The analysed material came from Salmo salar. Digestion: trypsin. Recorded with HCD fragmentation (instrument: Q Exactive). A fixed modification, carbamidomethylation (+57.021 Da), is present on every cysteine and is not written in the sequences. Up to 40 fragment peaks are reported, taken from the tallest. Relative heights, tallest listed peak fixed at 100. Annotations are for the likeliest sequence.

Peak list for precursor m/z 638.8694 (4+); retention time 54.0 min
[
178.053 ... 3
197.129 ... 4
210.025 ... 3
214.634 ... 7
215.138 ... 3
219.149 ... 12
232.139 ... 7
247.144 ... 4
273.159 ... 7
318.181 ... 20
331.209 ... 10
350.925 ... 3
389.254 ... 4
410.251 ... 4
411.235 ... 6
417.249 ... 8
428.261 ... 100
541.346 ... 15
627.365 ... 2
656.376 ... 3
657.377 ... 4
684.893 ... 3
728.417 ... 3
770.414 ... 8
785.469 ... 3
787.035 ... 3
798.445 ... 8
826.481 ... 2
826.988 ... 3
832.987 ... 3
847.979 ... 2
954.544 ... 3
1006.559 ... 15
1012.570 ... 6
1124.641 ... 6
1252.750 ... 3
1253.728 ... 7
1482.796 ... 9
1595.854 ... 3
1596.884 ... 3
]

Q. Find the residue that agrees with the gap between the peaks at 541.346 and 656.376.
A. They sit 115.030 apart, and that matches aspartate (D) (residue mass 115.027).

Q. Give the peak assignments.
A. 428.261 (y4); 318.181 (b3); 1006.559 (b18^2); 541.346 (y5); 219.149 (int FV-CO); 331.209 (y3); 417.249 (b4); 770.414 (y7); 214.634 (y4^2); 232.139 (y2); 411.235 (y4-NH3); 389.254 (a4); 247.144 (int FV); 410.251 (y4-H2O); 197.129 (int PV); 728.417 (b13^2); 954.544 (y17^2); 656.376 (y6); 215.138 (int IT); 832.987 (y15^2); 826.988 (b15-H2O^2 M+1); 826.481 (b15-H2O^2)

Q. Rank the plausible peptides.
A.
1. GLFVIDDKGILRQITINDLPVGR (confident, 98%)

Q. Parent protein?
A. Peroxiredoxin-1 (PRDX1, B5X7X7), residues 128 to 150.

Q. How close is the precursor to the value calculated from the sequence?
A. Compared with the calculated m/z (638.8694), the error amounts to 0.0 ppm.

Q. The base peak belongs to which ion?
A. m/z 428.261 = y4; the last 4 residues (PVGR), charge 1+.